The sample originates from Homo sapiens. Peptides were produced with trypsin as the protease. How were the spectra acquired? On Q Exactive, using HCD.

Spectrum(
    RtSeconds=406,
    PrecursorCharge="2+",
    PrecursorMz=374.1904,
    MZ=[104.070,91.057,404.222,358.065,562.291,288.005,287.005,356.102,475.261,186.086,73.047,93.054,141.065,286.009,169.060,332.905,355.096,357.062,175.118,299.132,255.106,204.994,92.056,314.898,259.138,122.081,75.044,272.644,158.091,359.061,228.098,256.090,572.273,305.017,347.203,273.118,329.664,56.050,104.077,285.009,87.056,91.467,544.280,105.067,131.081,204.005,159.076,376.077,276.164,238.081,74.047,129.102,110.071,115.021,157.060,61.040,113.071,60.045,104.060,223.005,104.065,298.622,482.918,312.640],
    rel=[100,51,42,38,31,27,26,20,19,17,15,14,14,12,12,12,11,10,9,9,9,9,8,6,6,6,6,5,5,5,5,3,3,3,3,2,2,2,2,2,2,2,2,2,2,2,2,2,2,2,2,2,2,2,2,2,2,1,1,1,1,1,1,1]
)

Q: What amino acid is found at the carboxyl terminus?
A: That is arginine (R).

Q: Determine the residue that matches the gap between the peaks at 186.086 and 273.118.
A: Gap of 87.032 observed, consistent with residue mass 87.032 for serine (S).

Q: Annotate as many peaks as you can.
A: imm S 60.045; imm N 87.056; a2 158.091; b2-17 169.060; y1 175.118; b2 186.086; b3-18 255.106; b3-17 256.090; y2-17 259.138; y6-18^2 272.644; b3 273.118; y2 276.164; y7-18^2 329.664; y3 347.203; y4 404.222; y5 475.261; y6-18 544.280; y6 562.291

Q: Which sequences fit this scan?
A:
#1 ANSAGATR 0.99

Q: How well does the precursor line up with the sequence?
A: The error is -1.2 ppm relative to the theoretical m/z of 374.1908.